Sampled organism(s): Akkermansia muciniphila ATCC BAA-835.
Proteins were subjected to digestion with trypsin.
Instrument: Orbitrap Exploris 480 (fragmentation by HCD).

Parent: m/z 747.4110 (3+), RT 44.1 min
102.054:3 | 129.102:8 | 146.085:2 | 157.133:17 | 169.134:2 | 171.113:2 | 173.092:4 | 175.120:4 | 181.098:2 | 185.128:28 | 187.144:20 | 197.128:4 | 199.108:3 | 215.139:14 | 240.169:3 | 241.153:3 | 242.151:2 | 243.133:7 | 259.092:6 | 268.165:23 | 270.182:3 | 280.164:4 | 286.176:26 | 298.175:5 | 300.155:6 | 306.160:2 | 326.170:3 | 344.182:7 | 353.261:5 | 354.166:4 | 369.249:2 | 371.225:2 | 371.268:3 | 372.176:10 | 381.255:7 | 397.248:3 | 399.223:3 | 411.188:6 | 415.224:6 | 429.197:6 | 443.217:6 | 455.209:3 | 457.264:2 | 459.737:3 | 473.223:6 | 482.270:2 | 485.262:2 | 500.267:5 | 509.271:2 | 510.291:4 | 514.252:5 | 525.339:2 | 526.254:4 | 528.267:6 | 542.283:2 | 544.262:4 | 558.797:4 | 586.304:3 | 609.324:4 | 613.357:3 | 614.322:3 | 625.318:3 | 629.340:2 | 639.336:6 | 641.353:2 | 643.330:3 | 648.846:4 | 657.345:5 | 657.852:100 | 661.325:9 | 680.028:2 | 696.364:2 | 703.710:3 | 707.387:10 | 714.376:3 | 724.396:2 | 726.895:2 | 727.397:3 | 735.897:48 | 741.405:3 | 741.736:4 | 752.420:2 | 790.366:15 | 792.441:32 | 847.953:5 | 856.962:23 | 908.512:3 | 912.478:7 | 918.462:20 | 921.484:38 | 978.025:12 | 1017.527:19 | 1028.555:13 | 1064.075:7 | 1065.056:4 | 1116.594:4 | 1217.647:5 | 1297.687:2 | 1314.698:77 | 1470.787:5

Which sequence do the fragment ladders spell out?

In neutral form, the 3+ precursor at m/z 747.4110 has a mass of 2239.211 Da.

y series read C-terminus first; origin at water plus a proton (19.018):
y1 175.120: +156.102 = R
y2 306.160: +131.040 = M
y3 443.217: +137.057 = H
y4 514.252: +71.035 = A
y5 661.325: +147.073 = F
y6 790.366: +129.041 = E
y7 918.462: +128.096 = K
y8 1017.527: +99.065 = V
y9 1116.594: +99.067 = V
y10 1217.647: +101.053 = T
y11 1314.698: +97.051 = P
y ion 1470.787: +156.089 = a gap that fits R, or G + V (order open)
Last y -> MH+ (whole peptide): 769.43 = an unresolved gap

Starting from a proton (1.007), the b series reads from the N-terminus:
b2 185.128: +184.121 = a gap that fits A + L/I (order open)
b3 286.176: +101.048 = T
b ion 657.345: +371.169 = an unresolved gap

The complement of y 1470.787 lies 113.09 from b 657.345: L/I

These singly charged ions give only part of the sequence: (184.121 Da)T(371.169 Da)L(156.089 Da)PTVVKEFAHMR. L stands for leucine or isoleucine, which have the same mass.

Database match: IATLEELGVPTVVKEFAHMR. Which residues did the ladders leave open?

- IA: calculated 184.121, observed 184.121
- LEE: calculated 371.169, observed 371.169
- GV: calculated 156.090, observed 156.089
The peptide's calculated mass is 2239.203 Da.

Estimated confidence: high, 99%
Identified fragments:
175.120 → y1
306.160 → y2
443.217 → y3
514.252 → y4
661.325 → y5
790.366 → y6
918.462 → y7
459.737 → y7^2+
1017.527 → y8
509.271 → y8^2+
1116.594 → y9
558.797 → y9^2+
1217.647 → y10
609.324 → y10^2+
1314.698 → y11
657.852 → y11^2+
707.387 → y12^2+
1470.787 → y13
735.897 → y13^2+
792.441 → y14^2+
856.962 → y15^2+
921.484 → y16^2+
978.025 → y17^2+
1028.555 → y18^2+
1064.075 → y19^2+
185.128 → b2
286.176 → b3
657.345 → b6
500.267 → y8-H2O^2+
648.846 → y11-H2O^2+
726.895 → y13-H2O^2+
847.953 → y15-H2O^2+
912.478 → y16-H2O^2+
268.165 → b3-H2O
510.291 → b5-H2O
639.336 → b6-H2O
752.420 → b7-H2O
908.512 → b9-H2O
157.133 → a2
741.405 → parent-H2O^3+
741.736 → parent-NH3^3+
169.134 → internal VP-CO
171.113 → internal LG
173.092 → internal AT
181.098 → internal PT-H2O
187.144 → internal TL-CO
197.128 → internal VP
199.108 → internal PT
215.139 → internal TL
243.133 → internal LE
259.092 → internal EE
270.182 → internal LGV
280.164 → internal VPT-H2O
298.175 → internal VPT
300.155 → internal ELG
326.170 → internal TLE-H2O
344.182 → internal TLE
354.166 → internal LEE-H2O
372.176 → internal LEE
397.248 → internal VPTV
399.223 → internal ELGV
429.197 → internal EELG
473.223 → internal TLEE
485.262 → internal LEEL
525.339 → internal PTVVK
102.054 → imm. E
727.397 → y13-H2O^2+ iso1